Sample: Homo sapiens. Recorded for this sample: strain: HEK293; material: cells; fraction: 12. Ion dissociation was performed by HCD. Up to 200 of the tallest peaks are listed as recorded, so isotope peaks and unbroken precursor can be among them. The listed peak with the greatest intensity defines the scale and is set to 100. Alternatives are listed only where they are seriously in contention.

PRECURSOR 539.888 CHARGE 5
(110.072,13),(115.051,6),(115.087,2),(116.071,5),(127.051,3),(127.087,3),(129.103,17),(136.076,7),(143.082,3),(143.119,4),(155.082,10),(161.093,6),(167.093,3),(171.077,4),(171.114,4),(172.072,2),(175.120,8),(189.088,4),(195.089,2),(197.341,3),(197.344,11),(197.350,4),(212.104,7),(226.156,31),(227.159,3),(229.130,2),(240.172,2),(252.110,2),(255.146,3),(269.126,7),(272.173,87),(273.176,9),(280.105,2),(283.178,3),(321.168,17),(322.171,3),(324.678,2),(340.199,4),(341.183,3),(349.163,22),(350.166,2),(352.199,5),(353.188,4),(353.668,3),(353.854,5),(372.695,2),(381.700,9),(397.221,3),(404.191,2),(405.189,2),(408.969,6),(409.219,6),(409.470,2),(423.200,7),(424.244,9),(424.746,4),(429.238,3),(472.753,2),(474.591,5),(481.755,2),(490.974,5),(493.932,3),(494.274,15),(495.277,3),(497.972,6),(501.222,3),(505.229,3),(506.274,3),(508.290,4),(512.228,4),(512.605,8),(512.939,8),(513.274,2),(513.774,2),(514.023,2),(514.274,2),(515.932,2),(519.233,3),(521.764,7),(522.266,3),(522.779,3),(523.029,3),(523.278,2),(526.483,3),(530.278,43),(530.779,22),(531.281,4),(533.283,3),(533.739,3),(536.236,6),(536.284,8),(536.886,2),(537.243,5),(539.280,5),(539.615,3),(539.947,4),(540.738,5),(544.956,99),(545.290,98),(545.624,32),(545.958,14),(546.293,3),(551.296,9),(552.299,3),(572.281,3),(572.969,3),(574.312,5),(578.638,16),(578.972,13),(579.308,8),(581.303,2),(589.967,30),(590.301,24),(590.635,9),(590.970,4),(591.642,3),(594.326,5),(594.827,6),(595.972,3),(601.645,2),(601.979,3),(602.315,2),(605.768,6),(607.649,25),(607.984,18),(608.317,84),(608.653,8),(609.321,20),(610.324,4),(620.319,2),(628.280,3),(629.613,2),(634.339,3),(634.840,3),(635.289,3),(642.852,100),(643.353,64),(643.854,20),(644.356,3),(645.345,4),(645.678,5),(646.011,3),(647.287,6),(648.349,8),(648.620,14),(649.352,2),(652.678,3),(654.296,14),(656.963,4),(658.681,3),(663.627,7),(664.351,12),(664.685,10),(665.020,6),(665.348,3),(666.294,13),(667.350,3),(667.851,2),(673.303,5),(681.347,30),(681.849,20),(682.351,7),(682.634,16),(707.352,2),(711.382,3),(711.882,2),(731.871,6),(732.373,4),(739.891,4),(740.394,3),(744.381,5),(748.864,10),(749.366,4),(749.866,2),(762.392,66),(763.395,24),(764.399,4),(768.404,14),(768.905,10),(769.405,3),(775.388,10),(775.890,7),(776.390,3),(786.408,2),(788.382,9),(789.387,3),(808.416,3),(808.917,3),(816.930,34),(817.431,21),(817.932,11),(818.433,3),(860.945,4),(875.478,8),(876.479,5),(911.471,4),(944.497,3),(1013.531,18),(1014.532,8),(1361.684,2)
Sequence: GGPKPGGGPGLSTPGGHPKPPHRGGGEPR
ID confidence: 99%
Mods: none | Elemental formula: C116H183N41O34 | Theoretical neutral mass: 2694.3851 Da | From protein: Splicing factor, proline- and glutamine-rich (SFPQ, P23246) | Protein positions: 214-242 | Stretches of unproven order: P5-G6, P21-R23, G24-E27
Peak labels:
- 110.07: immonium H
- 115.05: b(2)
- 127.09: int(GP-CO)
- 143.12: int(GL-CO)
- 155.08: int(GP)
- 161.09: int(ST-CO)
- 167.09: int(GH-CO)
- 171.08: int(ST-H2O)
- 171.11: int(GL)
- 172.07: int(GGG)
- 175.12: y(1)
- 189.09: int(ST)
- 195.09: int(GH)
- 212.10: b(3)
- 226.16: int(PK)
- 227.16: int(PK) 13C
- 252.11: int(GGH)
- 255.15: y(2)-NH3
- 269.13: int(PGGG)
- 272.17: y(2)
- 273.18: y(2) 13C
- 283.18: int(GPK)
- 340.20: b(4)
- 349.16: int(PGGH)
- 350.17: int(PGGH) 13C
- 353.19: b(9)^2+
- 353.85: y(10)^3+
- 372.70: b(10)-H2O^2+
- 381.70: b(10)^2+
- 423.20: int(PGGGPG)
- 429.24: b(11)-H2O^2+
- 472.75: b(12)-H2O^2+
- 474.59: y(13)^3+
- 481.76: b(12)^2+
- 494.27: b(6)
- 495.28: b(6) 13C
- 512.61: y(15)^3+
- 512.94: y(15)^3+ 13C
- 513.27: y(15)^3+ 13C2
- 521.76: y(10)-NH3^2+
- 522.27: y(10)-NH3^2+ 13C
- 530.28: y(10)^2+
- 530.78: y(10)^2+ 13C
- 531.28: y(10)^2+ 13C2
- 533.28: b(7)-H2O
- 536.28: parent-H2O^5+
- 544.96: y(16)^3+
- 545.29: y(16)^3+ 13C
- 545.62: y(16)^3+ 13C2
- 545.96: y(16)^3+ 13C3
- 551.30: b(7)
- 552.30: b(7) 13C
- 572.28: y(6)
- 574.31: int(PGGHPK)
- 578.64: b(20)^3+
- 578.97: b(20)^3+ 13C
- 579.31: b(20)^3+ 13C2
- 594.33: y(11)^2+
- 594.83: y(11)^2+ 13C
- 602.32: int(PPHRGG)
- 607.65: y(18)^3+
- 607.98: y(18)^3+ 13C
- 608.32: b(8)
- 609.32: b(8) 13C
- 610.32: b(8) 13C2
- 634.34: y(12)-NH3^2+
- 634.84: y(12)-NH3^2+ 13C
- 642.85: y(12)^2+
- 643.35: y(12)^2+ 13C
- 643.85: y(12)^2+ 13C2
- 644.36: y(12)^2+ 13C3
- 645.35: y(19)^3+
- 645.68: y(19)^3+ 13C
- 646.01: y(19)^3+ 13C2
- 664.35: y(20)^3+
- 664.69: y(20)^3+ 13C
- 665.02: y(20)^3+ 13C2
- 665.35: y(20)^3+ 13C3
- 711.38: y(13)^2+
- 711.88: y(13)^2+ 13C
- 739.89: y(14)^2+
- 740.39: y(14)^2+ 13C
- 744.38: b(10)-H2O
- 762.39: b(10)
- 763.40: b(10) 13C
- 764.40: b(10) 13C2
- 768.40: y(15)^2+
- 768.91: y(15)^2+ 13C
- 769.41: y(15)^2+ 13C2
- 808.42: y(16)-NH3^2+
- 808.92: y(16)-NH3^2+ 13C
- 816.93: y(16)^2+
- 817.43: y(16)^2+ 13C
- 817.93: y(16)^2+ 13C2
- 818.43: y(16)^2+ 13C3
- 875.48: b(11)
- 876.48: b(11) 13C
- 944.50: b(12)-H2O